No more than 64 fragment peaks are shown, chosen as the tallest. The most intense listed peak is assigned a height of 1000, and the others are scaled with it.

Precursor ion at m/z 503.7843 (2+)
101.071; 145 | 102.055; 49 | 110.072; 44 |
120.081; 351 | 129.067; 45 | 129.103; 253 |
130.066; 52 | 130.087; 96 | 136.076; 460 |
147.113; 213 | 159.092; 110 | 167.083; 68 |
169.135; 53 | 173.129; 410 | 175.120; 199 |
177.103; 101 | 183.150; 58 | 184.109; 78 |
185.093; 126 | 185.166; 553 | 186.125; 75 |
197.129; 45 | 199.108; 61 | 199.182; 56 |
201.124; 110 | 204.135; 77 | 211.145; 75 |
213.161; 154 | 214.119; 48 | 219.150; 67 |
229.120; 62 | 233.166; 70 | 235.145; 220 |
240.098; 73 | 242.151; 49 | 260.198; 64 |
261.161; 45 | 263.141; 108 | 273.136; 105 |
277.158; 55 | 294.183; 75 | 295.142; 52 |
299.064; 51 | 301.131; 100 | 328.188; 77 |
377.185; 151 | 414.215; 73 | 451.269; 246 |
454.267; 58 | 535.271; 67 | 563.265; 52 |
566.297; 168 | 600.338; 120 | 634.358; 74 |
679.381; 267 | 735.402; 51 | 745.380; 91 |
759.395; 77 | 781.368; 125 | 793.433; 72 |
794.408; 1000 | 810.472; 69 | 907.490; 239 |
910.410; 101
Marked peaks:
175.120	y1
451.269	y3
566.297	y4
679.381	y5
794.408	y6
907.490	y7
213.161	b2
328.188	b3
185.166	a2
136.076	imm(Y)
Leading candidate: VLDIDLYR, probability 0.99
PTMs: none
Molecular formula: C46H75N11O14
Precursor mass error: +4.5 ppm
Explained intensity: 39%
Backbone bonds with an ion: 6 of 7

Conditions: The digestion used trypsin. The instrument was Orbitrap Fusion Lumos.